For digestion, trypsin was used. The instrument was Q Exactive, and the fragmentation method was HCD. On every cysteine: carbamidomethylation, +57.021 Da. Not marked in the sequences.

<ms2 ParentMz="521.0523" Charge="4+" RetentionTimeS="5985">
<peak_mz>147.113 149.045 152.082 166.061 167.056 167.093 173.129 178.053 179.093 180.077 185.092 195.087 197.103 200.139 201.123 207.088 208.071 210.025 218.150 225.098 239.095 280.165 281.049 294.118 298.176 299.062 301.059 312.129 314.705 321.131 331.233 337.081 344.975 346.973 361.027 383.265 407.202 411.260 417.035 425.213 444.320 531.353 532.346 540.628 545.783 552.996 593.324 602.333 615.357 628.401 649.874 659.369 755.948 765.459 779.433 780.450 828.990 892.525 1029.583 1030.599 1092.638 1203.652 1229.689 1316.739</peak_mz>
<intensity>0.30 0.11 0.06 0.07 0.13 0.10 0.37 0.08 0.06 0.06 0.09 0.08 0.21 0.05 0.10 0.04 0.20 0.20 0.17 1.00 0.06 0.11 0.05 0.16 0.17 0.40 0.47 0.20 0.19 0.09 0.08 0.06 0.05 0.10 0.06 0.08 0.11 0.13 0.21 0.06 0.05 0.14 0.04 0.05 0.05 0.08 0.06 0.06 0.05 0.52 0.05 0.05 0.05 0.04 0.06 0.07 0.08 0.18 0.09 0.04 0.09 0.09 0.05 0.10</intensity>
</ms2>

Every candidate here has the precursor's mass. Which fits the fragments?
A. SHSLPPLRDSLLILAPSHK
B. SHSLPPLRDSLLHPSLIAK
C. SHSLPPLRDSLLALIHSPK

Answer: B

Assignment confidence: 0.99
Fragment assignments: 147.113 y1; 185.092 internal PS; 197.103 a2; 200.139 y2-18; 201.123 y2-17; 207.088 b2-18; 218.150 y2; 225.098 b2; 280.165 internal SLP-18; 294.118 b3-18; 298.176 internal SLP; 312.129 b3; 314.705 y6(2+); 331.233 y3; 407.202 b4-18; 411.260 internal PSLI; 425.213 b4; 444.320 y4; 531.353 y5; 545.783 b10(2+); 552.996 y15(3+); 593.324 b11-18(2+); 602.333 b11(2+); 628.401 y6; 649.874 b12-18(2+); 765.459 y7; 828.990 y15(2+); 1203.652 b11; 1316.739 b12